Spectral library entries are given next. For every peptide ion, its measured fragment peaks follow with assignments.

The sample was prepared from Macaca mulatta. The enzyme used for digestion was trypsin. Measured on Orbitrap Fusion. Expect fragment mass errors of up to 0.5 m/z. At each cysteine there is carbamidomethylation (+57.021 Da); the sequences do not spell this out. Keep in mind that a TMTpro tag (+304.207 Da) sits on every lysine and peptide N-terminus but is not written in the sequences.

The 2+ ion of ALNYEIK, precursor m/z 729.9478
376.25 [262] b1
404.26 [216]
451.30 [859] y1
452.31 [207] y1 13C
489.36 [256] b2
564.37 [386] y2
603.37 [339] b3
614.36 [218]
615.29 [106]
616.32 [91]
664.83 [86]
665.35 [175]
666.26 [111]
671.37 [116]
672.35 [94]
693.43 [261] y3
714.31 [210]
714.80 [320]
715.30 [274]
715.86 [77]
716.38 [87]
718.24 [69]
718.68 [77]
719.07 [72]
719.72 [108]
720.91 [255] parent-H2O++
721.42 [328]
721.90 [207]
758.36 [382]
758.78 [149]
759.44 [204]
760.33 [91]
766.39 [256] b4
777.83 [136]
778.23 [122]
785.31 [68]
843.51 [74]
856.46 [301] y4
857.42 [128] y4 13C
868.31 [196]
868.85 [182]
895.47 [578] b5
896.65 [77] b5 13C
970.51 [264] y5
971.49 [83] y5 13C
1008.48 [581] b6
1009.31 [106] b6 13C
1054.50 [266]
1055.51 [203]
1083.59 [340] y6
1154.69 [97]
1226.65 [95]
1229.63 [179]
1286.72 [73]
1296.73 [250]
1297.74 [544]
1298.74 [824]
1299.69 [349]
1300.64 [217]
1301.66 [357]
1302.71 [396]
1303.70 [999]
1304.63 [548]
1305.65 [134]
Chance of being right: 99%

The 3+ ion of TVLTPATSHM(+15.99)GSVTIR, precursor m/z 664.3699
451.31 [40]
458.80 [31]
467.34 [46]
501.30 [95]
501.78 [76]
502.27 [28]
505.34 [21] b2
552.74 [32] y10++
575.33 [20] y5
583.38 [21]
588.37 [26] y11++
592.87 [28]
597.80 [48]
604.82 [32]
605.34 [20]
606.79 [32] b9++
618.42 [44] b3
628.35 [32]
628.73 [22]
631.29 [25]
632.39 [104] y6
633.29 [34] y6 13C
634.23 [32]
636.90 [186] y12++
637.33 [115]
637.91 [83]
642.62 [29]
643.02 [999]
643.50 [672]
645.39 [46]
648.21 [154]
648.71 [52]
649.08 [45]
649.41 [25]
649.72 [34]
650.05 [27]
652.32 [45]
652.78 [52]
655.41 [21]
658.43 [79]
675.44 [20]
680.40 [33] b10++
701.51 [23]
715.41 [31]
719.45 [158] b4
720.45 [45] b4 13C
763.68 [20]
764.26 [25]
779.38 [58] y7
780.40 [23] y7 13C
829.36 [21]
887.49 [36] b6
915.96 [22]
916.44 [47] y8
916.91 [27]
917.47 [39]
918.03 [20]
918.46 [44]
918.99 [28]
919.43 [21]
988.57 [20] b7
1003.56 [24] y9
1075.66 [22] b8
1272.66 [23] y12
Chance of being right: 99%

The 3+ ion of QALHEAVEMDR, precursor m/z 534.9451
175.12 [44] y1
363.77 [148]
364.31 [49]
377.76 [385] b4++
378.25 [136]
421.24 [124] y3
428.29 [79]
433.30 [69] b1
441.76 [47]
442.26 [687] b5++
442.82 [292]
451.35 [36]
477.82 [610] b6++
478.31 [238]
493.74 [431] y8++
494.23 [192]
494.66 [42]
501.46 [38]
504.35 [294] b2
505.25 [67] b2 13C
509.69 [37]
513.43 [60]
513.93 [39]
520.35 [36]
527.37 [158] b7++
527.89 [55]
528.97 [165] parent-H2O+++
529.35 [111]
550.28 [295] y4
551.24 [65] y4 13C
585.38 [104]
585.86 [39] y10++
589.41 [59] a3
591.85 [196] b8++
592.34 [102]
609.89 [48]
610.30 [37]
616.38 [56]
617.41 [999] b3
618.40 [240] b3 13C
649.35 [395] y5
650.30 [115] y5 13C
659.87 [35]
714.40 [44]
714.90 [456] b10++
715.40 [330]
715.96 [57]
720.41 [774] y6
721.00 [52]
721.39 [342]
721.91 [204]
722.39 [159]
722.90 [80]
723.37 [65]
723.91 [110]
724.41 [195]
724.91 [164]
725.48 [76]
754.45 [40] b4
831.41 [42] y7-H2O
849.43 [664] y7
850.42 [246] y7 13C
986.49 [114] y8
987.45 [48] y8 13C
Chance of being right: 99%

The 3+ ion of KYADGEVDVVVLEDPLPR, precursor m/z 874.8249
482.26 [834] y4
483.30 [164] y4 13C
543.34 [71]
543.81 [536] b4++
544.24 [113]
544.75 [47]
597.30 [114] y5
636.79 [148] b6++
686.39 [94] b7++
686.87 [53]
726.37 [66] y6
743.89 [499] b8++
744.38 [153]
764.20 [61]
793.35 [285] b9++
793.87 [123]
816.97 [131]
817.54 [123] y15-H2O++
827.28 [97]
827.86 [68]
828.27 [94]
828.91 [108]
829.43 [104]
829.92 [305]
830.40 [100]
839.43 [149] y7
842.90 [530] b10++
843.44 [171]
843.89 [66]
861.30 [67]
861.71 [475] y16++
862.25 [56]
865.75 [70]
892.46 [321] b11++
893.02 [269]
921.24 [89]
938.43 [189] y8
939.40 [66] y8 13C
949.01 [186] b12++
949.57 [64]
969.45 [72]
983.16 [68]
1013.39 [106] b13++
1024.39 [53]
1029.69 [73]
1037.57 [179] y9
1070.57 [71]
1071.03 [999] b14++
1071.55 [492]
1072.07 [147]
1072.48 [72]
1086.52 [98] b4
1136.53 [168] y10
1231.53 [107]
1232.03 [98]
1232.60 [76]
1233.15 [80]
1233.65 [133] y11-H2O
1234.15 [99]
1234.58 [175] y11-NH3
1251.64 [57] y11
1350.73 [67] y12
1536.71 [294] y14
1537.66 [153] y14 13C
Chance of being right: 99%

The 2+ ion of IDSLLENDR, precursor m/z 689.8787
387.18 [29] y3-NH3
390.29 [33] a1
404.14 [102] y3
418.26 [92] b1
449.17 [39]
451.30 [36]
516.17 [24] y4-NH3
532.33 [51]
533.32 [665] b2
534.24 [68] b2 13C
620.37 [46] b3
646.29 [35] y5
668.81 [27]
674.51 [49]
676.69 [24]
678.31 [27]
678.95 [57]
680.32 [24]
680.79 [238] parent-H2O++
681.33 [265]
681.90 [31]
705.41 [29] a4
713.56 [27]
733.40 [138] b4
734.08 [24]
745.31 [23]
759.39 [23] y6
781.33 [33]
828.37 [37] y7-H2O
829.33 [27]
845.99 [24]
846.46 [999] y7 or b5
847.47 [206]
848.52 [44]
929.34 [24]
944.30 [23] y8-NH3
947.42 [24]
961.40 [204] y8
962.41 [54] y8 13C
975.54 [310] b6
976.55 [72] b6 13C
1074.50 [25]
1089.61 [49] b7
1107.61 [53]
1149.46 [90]
1200.55 [24]
1203.53 [48]
1204.55 [485] b8
1205.58 [151] b8 13C
1206.09 [25]
1206.53 [70]
1207.44 [27]
1216.57 [112]
1217.55 [148]
1218.55 [307]
1219.57 [94]
1220.56 [115]
1221.59 [140]
1222.52 [260]
1223.10 [33]
1223.54 [430]
1224.59 [311]
1225.47 [57]
1251.61 [27]
Chance of being right: 99%

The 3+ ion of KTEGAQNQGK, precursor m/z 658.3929
451.23 [211] y1
484.34 [307] b3++
484.97 [146]
508.34 [364] y2
512.80 [103]
548.38 [99] b5++
548.76 [189]
588.31 [99]
590.56 [141]
609.47 [83]
612.38 [272] b6++
612.90 [303]
619.33 [90] y3-NH3 or y9++
636.31 [94] y3
637.33 [108]
638.38 [154]
641.11 [134]
644.08 [101]
647.07 [152]
648.36 [114]
648.93 [106]
649.56 [118]
650.31 [245]
651.60 [263]
652.77 [732] parent-H2O+++
653.14 [229]
653.46 [292]
669.37 [137] b7++
669.91 [115]
670.34 [87]
678.38 [82]
691.75 [121]
696.36 [86]
722.49 [125]
726.05 [116]
733.47 [254] b8++ or y4-NH3
733.93 [87]
734.30 [138]
750.44 [247] y4
762.41 [204]
835.50 [82]
865.82 [101]
866.63 [165]
872.09 [115]
872.57 [122]
873.03 [133]
873.48 [107]
898.52 [96]
899.76 [312]
900.50 [82]
900.95 [173]
906.03 [102]
906.50 [406]
907.06 [542]
907.54 [704]
908.09 [627]
908.55 [507]
909.01 [753]
909.52 [873]
910.03 [999]
910.51 [615]
910.98 [143]
923.59 [92]
1006.62 [134] y7 or b4-H2O
Chance of being right: 99%